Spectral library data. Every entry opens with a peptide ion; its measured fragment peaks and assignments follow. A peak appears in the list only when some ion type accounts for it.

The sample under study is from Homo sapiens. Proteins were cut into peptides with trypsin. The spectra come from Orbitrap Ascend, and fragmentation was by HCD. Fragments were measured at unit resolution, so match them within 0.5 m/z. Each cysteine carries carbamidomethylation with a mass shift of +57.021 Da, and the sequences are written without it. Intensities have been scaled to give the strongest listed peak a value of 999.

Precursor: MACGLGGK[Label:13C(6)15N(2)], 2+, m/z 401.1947
670.38 (999) (y7) | 175.07 (776) (a2) | 599.36 (758) (y6) | 269.17 (587) (y3) | 137.14 (581) (y1-H2O) | 439.24 (498) (y5)
155.10 (285) (y1) | 382.17 (223) (y4) | 212.10 (199) (y2)
Certainty: almost certain, 99%

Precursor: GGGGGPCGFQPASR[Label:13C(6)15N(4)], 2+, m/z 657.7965
440.18 (999) (y4) | 772.45 (876) (y7) | 515.19 (699) (y9^2) | 1029.52 (538) (y9) | 932.47 (330) (y8) | 715.47 (313) (y6)
568.35 (187) (y5) | 648.68 (166) (precursor-H2O^2) | 185.03 (124) (y1) | 600.35 (114) (b8)
Certainty: almost certain, 99%

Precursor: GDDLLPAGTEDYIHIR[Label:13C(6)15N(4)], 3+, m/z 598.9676
641.32 (999) (y11^2) | 1113.59 (600) (y9) | 288.04 (437) (b3) | 1184.62 (404) (y10) | 826.51 (339) (y6) | 401.15 (279) (b4)
955.55 (260) (y7) | 697.85 (251) (y12^2) | 711.50 (237) (y5) | 435.22 (228) (y3) | 548.42 (218) (y4) | 356.15 (218) (y5^2)
592.82 (210) (y10^2) | 557.25 (209) (y9^2) | 486.25 (198) (a5) | 632.44 (197) (y11-H2O^2) | 1056.59 (177) (y8) | 185.13 (167) (y1)
173.01 (121) (b2) | 514.34 (118) (b5) | 1114.72 (96) (y9 iso1) | 201.11 (93) (b4^2) | 528.63 (86) (y8^2)
Certainty: almost certain, 99%